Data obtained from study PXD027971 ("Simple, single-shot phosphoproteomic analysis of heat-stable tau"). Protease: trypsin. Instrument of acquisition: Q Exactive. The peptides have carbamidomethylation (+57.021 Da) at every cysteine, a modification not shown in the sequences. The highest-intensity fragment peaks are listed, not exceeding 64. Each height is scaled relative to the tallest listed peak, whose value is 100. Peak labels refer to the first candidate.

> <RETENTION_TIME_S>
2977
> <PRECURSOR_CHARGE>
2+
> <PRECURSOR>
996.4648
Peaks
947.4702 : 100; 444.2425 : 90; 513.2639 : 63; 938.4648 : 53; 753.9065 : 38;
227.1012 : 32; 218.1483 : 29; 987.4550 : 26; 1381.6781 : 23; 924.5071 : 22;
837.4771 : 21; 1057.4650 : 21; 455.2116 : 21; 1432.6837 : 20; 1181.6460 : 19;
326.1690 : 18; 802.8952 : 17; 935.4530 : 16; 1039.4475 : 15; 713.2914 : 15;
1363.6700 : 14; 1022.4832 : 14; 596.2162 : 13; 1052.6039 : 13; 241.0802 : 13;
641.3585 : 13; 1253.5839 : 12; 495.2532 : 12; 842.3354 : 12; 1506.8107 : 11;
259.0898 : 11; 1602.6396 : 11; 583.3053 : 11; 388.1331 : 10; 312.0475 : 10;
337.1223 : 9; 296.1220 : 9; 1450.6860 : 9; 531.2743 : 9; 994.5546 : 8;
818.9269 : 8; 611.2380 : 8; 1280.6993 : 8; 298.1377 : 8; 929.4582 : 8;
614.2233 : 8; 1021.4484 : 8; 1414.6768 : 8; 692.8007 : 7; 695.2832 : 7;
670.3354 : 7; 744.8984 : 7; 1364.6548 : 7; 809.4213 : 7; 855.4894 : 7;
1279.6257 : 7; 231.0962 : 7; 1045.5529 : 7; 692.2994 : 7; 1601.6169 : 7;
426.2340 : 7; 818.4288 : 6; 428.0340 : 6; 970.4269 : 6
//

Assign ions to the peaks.
218.1483 y2 +AK | 444.2425 y4 +PE | 611.2380 y5 +S[+79.9663] | 935.4530 y8 +PVK | 1022.4832 y9 +S | 1279.6257 y11 +EK | 802.8952 y14 2+ +PEV | 259.0898 b2 +EE | 388.1331 b3 +E | 614.2233 b5 +PE | 713.2914 b6 +V | 842.3354 b7 +E | 970.4269 b8 +K | 1057.4650 b9 +S | 1253.5839 b11 +PV | 1381.6781 b12 +K | 426.2340 y4-H2O | 513.2639 y5-H3PO4 | 641.3585 y6-H3PO4 | 837.4771 y8-H3PO4 | 924.5071 y9-H3PO4 | 1052.6039 y10-H3PO4 | 1181.6460 y11-H3PO4 | 1280.6993 y12-H3PO4 | 1506.8107 y14-H3PO4 | 753.9065 y14-H3PO4 2+ | 818.4288 y15-H3PO4 2+ | 241.0802 b2-H2O | 596.2162 b5-H2O | 695.2832 b6-H2O | 1039.4475 b9-H2O | 1363.6700 b12-H2O | 1364.6548 b12-NH3 | 1450.6860 b13-H3PO4 | 231.0962 a2 | 947.4702 p-H3PO4 2+ | 987.4550 p-H2O 2+ | 227.1012 internal-EP | 298.1377 internal-PEA | 326.1690 internal-PEV | 455.2116 internal-EPEV | 583.3053 internal-PEVEK | 670.3354 internal-PEVEKS | 818.9269 y15-H3PO4 2+ 13C

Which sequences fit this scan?
1. EEEPEVEKSPVKS[+79.9663]PEAK | high, 99%

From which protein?
Neurofilament medium polypeptide (Nefm, P12839, Rattus norvegicus), residues 495 to 511.

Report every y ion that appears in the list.
y2, y4, y5, y8, y9, y11 and y14.